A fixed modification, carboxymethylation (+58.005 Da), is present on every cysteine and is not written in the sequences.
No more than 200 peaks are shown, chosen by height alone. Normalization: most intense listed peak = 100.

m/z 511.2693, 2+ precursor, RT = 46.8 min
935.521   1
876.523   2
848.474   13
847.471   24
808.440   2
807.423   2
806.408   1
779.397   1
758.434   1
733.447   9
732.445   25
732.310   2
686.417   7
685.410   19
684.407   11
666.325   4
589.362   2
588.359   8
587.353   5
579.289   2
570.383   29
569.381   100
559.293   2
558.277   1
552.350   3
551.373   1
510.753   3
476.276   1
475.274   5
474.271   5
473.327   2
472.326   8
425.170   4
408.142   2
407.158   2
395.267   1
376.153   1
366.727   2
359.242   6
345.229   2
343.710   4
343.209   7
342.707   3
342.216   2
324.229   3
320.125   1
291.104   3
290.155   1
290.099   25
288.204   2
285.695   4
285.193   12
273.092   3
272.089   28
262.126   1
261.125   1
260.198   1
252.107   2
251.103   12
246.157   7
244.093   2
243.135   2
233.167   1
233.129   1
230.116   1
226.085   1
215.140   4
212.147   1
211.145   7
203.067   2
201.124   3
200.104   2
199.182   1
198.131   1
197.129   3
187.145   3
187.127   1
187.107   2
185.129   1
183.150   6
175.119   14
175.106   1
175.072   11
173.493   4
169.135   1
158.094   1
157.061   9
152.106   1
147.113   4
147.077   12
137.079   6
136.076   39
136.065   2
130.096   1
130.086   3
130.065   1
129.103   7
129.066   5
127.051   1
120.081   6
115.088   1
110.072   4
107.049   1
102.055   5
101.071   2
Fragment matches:
  569.381 y5
  136.076 imm Y
  570.383 y5 M+1
  272.089 b3-H2O
  732.445 y6
  290.099 b3
  847.471 y7
  175.119 y1
  848.474 y7 M+1
  285.193 y5^2+
  147.077 a2
  175.072 b2
  157.061 b2-H2O
  733.447 y6 M+1
  472.326 y4
  246.157 y2
  211.145 internal-PL
  359.242 y3
  183.150 internal-PL-CO
  137.079 imm Y M+1
  285.695 y5^2+ M+1
  552.350 y5-NH3
  324.229 internal-PLI
  273.092 b3-H2O M+1
  291.104 b3 M+1
  473.327 y4 M+1
  366.727 y6^2+
  203.067 internal-SD
  342.216 y3-NH3
  395.267 internal-PLIA
  376.153 internal-DYP
  158.094 y1-NH3
  185.129 internal-IA
  212.147 internal-PL M+1
  233.129 internal-YP-CO
  261.125 internal-YP
Call: SSDYPLIAR (confident, 99%)
Modifications: none | Matched intensity: 67% | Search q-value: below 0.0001 | Protein: Ras association domain-containing protein 2 (Rassf2, Q8BMS9) | Protein positions: 237-245 | Order not fixed by the main ion series: none

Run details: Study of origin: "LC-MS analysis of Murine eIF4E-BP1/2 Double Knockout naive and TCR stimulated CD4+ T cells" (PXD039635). Derived from Mus musculus. The sample: material: CD4+ T cells. The enzyme used for digestion was trypsin. The instrument in this experiment was Orbitrap Fusion.